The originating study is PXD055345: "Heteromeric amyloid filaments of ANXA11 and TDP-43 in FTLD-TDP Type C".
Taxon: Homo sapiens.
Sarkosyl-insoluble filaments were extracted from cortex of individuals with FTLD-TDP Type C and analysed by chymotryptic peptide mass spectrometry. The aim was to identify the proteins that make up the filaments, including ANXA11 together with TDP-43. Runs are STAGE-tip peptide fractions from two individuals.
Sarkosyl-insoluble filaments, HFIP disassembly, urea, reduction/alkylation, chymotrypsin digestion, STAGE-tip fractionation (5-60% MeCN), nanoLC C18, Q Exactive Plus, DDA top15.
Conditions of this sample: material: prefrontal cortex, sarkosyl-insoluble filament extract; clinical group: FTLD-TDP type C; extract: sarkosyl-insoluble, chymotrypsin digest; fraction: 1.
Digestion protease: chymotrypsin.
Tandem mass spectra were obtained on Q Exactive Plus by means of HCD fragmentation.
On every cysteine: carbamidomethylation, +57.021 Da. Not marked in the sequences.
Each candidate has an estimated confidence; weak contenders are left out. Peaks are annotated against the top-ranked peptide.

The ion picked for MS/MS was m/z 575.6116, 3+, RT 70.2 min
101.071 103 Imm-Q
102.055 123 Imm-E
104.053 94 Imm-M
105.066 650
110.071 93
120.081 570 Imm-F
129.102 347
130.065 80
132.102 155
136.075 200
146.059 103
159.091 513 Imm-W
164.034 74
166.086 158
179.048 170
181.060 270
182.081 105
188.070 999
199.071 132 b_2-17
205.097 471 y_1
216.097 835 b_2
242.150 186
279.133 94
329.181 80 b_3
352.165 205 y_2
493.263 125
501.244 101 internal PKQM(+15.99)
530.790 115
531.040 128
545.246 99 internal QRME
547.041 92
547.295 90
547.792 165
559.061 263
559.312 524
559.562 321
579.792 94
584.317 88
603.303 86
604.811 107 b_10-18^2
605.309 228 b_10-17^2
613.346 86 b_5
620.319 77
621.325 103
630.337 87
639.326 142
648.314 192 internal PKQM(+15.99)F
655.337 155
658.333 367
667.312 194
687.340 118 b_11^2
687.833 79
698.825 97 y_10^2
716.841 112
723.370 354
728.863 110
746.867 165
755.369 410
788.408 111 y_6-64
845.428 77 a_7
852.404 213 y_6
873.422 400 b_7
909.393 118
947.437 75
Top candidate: SQLQRMEPKQM(+15.99)FW (high)
Modified residues: oxidation on M11
Calculated mass: 1723.8174 Da
Explained intensity: 37%
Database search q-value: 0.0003
Protein: Acyl-coenzyme A thioesterase 8 (ACOT8, O14734)
Position in protein: 196-208
Species: Homo sapiens
Precursor neutral mass: 1723.813 Da